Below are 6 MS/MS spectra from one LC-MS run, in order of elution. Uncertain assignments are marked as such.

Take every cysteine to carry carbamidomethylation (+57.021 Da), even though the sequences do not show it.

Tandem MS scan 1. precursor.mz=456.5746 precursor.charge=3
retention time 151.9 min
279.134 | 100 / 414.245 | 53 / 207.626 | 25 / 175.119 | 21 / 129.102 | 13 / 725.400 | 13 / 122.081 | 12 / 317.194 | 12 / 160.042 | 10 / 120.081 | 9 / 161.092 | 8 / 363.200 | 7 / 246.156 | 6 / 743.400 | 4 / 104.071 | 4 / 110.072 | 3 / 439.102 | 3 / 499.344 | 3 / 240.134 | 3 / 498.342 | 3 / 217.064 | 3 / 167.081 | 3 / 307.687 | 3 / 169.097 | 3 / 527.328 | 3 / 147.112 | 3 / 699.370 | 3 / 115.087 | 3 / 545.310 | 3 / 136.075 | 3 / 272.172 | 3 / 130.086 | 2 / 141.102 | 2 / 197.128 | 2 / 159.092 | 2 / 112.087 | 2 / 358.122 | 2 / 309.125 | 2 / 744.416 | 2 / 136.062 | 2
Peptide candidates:
* KTVFS(+79.97)PTLPAAR (good)
Explained intensity: 38%
Peaks accounted for: 175.119 = y1, 246.156 = y2, 317.194 = y3, 414.245 = y4, 207.626 = y4^2+, 527.328 = y5, 545.310 = b5-H3PO4, 240.134 = internal PAA, 112.087 = Imm-R-NH3, 120.081 = Imm-F

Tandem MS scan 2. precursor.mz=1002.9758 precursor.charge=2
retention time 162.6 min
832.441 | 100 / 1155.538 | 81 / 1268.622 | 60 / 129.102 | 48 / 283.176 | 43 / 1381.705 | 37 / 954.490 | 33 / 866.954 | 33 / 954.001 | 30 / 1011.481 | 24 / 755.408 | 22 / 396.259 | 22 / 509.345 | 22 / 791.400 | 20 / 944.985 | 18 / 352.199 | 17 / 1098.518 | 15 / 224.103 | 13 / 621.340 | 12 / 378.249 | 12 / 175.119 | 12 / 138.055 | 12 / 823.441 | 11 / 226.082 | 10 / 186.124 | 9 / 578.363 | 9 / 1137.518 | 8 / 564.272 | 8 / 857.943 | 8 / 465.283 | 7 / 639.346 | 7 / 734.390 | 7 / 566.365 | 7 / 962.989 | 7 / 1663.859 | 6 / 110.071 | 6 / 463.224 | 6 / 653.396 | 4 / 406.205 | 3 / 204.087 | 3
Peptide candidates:
* SSS(+79.97)PGKLLGSGYGGLTGGSSR (good)
* S(+79.97)SSPGKLLGSGYGGLTGGSSR (speculative)
Explained intensity: 69%
Peaks accounted for under the best match: 175.119 = y1, 406.205 = y4, 463.224 = y5, 564.272 = y6, 791.400 = y9, 1011.481 = y11, 1098.518 = y12, 1155.538 = y13, 1268.622 = y14, 1381.705 = y15, 755.408 = y16^2+, 1663.859 = y18, 832.441 = y18^2+, 1137.518 = y13-H2O, 823.441 = y18-H2O^2+, 866.954 = y19-H3PO4^2+, 639.346 = b7-H3PO4, 186.124 = internal GK, 283.176 = internal PGK, 396.259 = internal PGKL, 509.345 = internal PGKLL, 566.365 = internal PGKLLG

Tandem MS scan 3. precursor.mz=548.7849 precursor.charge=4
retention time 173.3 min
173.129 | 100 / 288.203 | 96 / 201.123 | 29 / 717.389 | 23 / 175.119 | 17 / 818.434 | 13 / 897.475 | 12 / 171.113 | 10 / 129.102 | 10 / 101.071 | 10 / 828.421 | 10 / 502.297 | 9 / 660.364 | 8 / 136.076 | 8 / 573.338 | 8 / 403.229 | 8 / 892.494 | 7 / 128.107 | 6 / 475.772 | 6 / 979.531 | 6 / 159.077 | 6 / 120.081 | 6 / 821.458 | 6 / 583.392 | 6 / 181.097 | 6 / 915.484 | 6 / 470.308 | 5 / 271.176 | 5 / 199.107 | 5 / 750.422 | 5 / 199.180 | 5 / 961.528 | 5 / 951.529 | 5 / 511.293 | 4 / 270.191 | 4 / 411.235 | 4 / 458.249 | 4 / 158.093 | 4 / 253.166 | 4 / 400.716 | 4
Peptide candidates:
* TVIRLPSGS(+79.97)GAASPTGSAVDIR (tentative)
* TVIRLPS(+79.97)GSGAASPTGSAVDIR (tentative)
Peaks accounted for under the best match: 175.119 = y1, 288.203 = y2, 403.229 = y3, 502.297 = y4, 573.338 = y5, 660.364 = y6, 717.389 = y7, 818.434 = y8, 915.484 = y9, 458.249 = y9^2+, 201.123 = b2, 470.308 = b4, 583.392 = b5, 158.093 = y1-NH3, 270.191 = y2-H2O, 271.176 = y2-NH3, 400.716 = y8-H2O^2+, 897.475 = y9-H2O, 475.772 = b10-H3PO4^2+, 511.293 = b11-H3PO4^2+, 173.129 = a2, 159.077 = internal AS, 171.113 = internal AV, 181.097 = internal PT-H2O, 199.107 = internal PT

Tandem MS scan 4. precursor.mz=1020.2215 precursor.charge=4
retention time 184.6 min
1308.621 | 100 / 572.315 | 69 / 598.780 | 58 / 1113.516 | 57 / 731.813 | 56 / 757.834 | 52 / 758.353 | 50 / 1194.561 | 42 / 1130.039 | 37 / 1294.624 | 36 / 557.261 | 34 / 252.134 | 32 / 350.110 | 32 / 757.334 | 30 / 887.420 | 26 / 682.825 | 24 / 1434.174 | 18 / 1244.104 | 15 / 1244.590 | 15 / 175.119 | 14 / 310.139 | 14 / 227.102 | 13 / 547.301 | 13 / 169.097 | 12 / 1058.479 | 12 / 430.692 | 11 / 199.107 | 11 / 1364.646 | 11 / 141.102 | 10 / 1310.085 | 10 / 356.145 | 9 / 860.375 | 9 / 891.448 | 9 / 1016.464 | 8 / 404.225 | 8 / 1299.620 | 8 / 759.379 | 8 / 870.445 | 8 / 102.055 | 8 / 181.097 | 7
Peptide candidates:
* RYVQPPEMIGPMRPEQFSDEVEPAT(+79.97)PEEGEPATQR (good)
Explained intensity: 71%
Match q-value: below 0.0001
Peaks accounted for: 175.119 = y1, 404.225 = y3, 572.315 = y5, 887.420 = y8, 1016.464 = y9, 1113.516 = y10, 557.261 = y10^2+, 731.813 = y13^2+, 547.301 = b4, 870.445 = b7, 891.448 = b15^2+, 1130.039 = b19^2+, 1194.561 = b20^2+, 1244.104 = b21^2+, 1308.621 = b22^2+, 598.780 = y11-H3PO4^2+, 1364.646 = y13-H3PO4, 682.825 = y13-H3PO4^2+, 1299.620 = b22-H2O^2+, 1434.174 = b25-H3PO4^2+, 141.102 = internal PA-CO, 169.097 = internal PA, 199.107 = internal PE-CO, 227.102 = internal PE, 350.110 = internal PAT(+79.97), 356.145 = internal PEE, 102.055 = Imm-E

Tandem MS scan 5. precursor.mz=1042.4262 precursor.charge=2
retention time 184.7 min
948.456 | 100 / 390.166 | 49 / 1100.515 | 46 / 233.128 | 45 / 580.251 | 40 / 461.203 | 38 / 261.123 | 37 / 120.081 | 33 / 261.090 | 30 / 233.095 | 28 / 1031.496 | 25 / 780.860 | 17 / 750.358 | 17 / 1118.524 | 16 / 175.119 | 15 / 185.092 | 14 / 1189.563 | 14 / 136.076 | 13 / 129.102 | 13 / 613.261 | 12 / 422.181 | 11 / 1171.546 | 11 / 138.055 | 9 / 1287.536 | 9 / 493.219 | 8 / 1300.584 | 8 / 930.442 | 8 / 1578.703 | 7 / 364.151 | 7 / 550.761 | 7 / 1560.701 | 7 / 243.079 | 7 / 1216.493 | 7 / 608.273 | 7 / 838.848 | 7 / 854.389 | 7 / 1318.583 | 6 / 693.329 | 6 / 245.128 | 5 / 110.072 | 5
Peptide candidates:
* EMFPYEAST(+79.97)PTGISASCR (good)
* EMFPYEAS(+79.97)TPTGISASCR (speculative)
Explained intensity: 77%
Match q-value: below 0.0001
Peaks accounted for under the best match: 175.119 = y1, 422.181 = y3, 493.219 = y4, 580.251 = y5, 693.329 = y6, 750.358 = y7, 948.456 = y9, 1216.493 = y11, 1287.536 = y12, 838.848 = y15^2+, 261.090 = b2, 930.442 = y9-H2O, 1031.496 = y10-H3PO4, 1118.524 = y11-H3PO4, 1189.563 = y12-H3PO4, 243.079 = b2-H2O, 233.095 = a2, 233.128 = internal PY-CO, 245.128 = internal FP, 261.123 = internal PY, 364.151 = internal YEA, 390.166 = internal PYE, 461.203 = internal PYEA, 120.081 = Imm-F, 136.076 = Imm-Y

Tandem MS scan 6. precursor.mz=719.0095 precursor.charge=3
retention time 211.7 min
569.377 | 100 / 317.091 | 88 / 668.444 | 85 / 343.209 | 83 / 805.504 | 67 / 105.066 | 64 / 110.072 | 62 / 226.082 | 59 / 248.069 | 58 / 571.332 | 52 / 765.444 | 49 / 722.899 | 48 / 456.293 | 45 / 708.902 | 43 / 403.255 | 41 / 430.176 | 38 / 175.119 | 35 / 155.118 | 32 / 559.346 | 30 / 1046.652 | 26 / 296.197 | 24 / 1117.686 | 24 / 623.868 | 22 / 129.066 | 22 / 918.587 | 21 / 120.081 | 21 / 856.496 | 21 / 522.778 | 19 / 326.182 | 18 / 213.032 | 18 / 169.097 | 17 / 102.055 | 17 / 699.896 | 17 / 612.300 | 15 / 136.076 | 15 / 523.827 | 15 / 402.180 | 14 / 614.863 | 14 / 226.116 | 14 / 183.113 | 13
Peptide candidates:
* SCS(+79.97)LLS(+79.97)TEAGALHVLLPAR (fair)
* SCS(+79.97)LLST(+79.97)EAGALHVLLPAR (speculative)
* S(+79.97)CSLLS(+79.97)TEAGALHVLLPAR (speculative)
Peaks accounted for under the best match: 175.119 = y1, 343.209 = y3, 456.293 = y4, 569.377 = y5, 668.444 = y6, 805.504 = y7, 403.255 = y7^2+, 918.587 = y8, 1046.652 = y10, 523.827 = y10^2+, 1117.686 = y11, 559.346 = y11^2+, 623.868 = y12^2+, 248.069 = b2, 326.182 = y3-NH3, 614.863 = y12-H2O^2+, 708.902 = y14-H3PO4^2+, 765.444 = y15-H3PO4^2+, 317.091 = b3-H3PO4, 430.176 = b4-H3PO4, 129.066 = internal AG, 169.097 = internal PA, 102.055 = Imm-E, 110.072 = Imm-H

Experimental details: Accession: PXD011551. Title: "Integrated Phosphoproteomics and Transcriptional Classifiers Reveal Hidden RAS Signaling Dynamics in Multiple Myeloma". The sample under study is from Homo sapiens. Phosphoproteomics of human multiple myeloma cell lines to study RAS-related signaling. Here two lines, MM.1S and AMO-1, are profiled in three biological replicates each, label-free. The sample: health: multiple myeloma; strain: AMO-1; extract: phosphopeptide enrichment (Fe3+-IMAC). Proteolysis was carried out with trypsin. The spectra come from Q Exactive Plus, and fragmentation was by HCD.